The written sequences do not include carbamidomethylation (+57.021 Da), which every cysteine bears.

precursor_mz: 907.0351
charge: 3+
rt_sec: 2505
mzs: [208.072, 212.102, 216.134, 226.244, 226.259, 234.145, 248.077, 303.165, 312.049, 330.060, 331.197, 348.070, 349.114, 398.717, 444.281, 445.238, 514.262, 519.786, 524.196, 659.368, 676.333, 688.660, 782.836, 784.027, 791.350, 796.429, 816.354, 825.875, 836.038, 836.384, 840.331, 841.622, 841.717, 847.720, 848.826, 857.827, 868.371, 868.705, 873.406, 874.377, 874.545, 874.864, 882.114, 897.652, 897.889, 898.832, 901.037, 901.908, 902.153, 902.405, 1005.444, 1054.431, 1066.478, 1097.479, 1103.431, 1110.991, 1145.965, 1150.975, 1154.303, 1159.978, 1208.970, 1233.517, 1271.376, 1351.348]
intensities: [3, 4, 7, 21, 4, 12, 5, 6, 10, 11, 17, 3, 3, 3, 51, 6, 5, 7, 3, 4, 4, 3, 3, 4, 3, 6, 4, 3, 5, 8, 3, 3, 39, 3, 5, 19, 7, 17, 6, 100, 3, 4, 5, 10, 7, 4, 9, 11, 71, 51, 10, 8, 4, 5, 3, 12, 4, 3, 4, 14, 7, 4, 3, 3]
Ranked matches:
* SSKPNPFDS[Phospho]DDES[Phospho]DNKHTLNPSK (very high, 99%)
Elemental formula: C106H165N31O49P2
Monoisotopic mass: 2718.0848 Da
Error: -0.5 ppm
Intensity explained: 34%
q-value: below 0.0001
Stretches of unproven order: S1-K3, P4-N5, P6-D8, S9-D10, D11-D14, N15-K16, T18-L19, S22-K23
What each peak is: y2-H2O = 216.134, y2 = 234.145, b3 = 303.165, y3 = 331.197, y7++ = 398.717, y4 = 445.238, b5 = 514.262, y9++ = 519.786, y6 = 659.368, y12-H3PO4++ = 676.333, y13++ = 782.836, y14-H3PO4++ = 791.350, y7 = 796.429, b8 = 873.406, precursor-H3PO4+++ = 874.377, y15-H3PO4++ = 874.864, precursor-H2O+++ = 901.037, y18-H3PO4++ = 1054.431, y18++ = 1103.431, b20-H3PO4++ = 1145.965, y20-H3PO4++ = 1159.978, y20++ = 1208.970

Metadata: Sampled organism(s): Arabidopsis thaliana. Protease for the digest: trypsin. Measured on Q Exactive (HCD).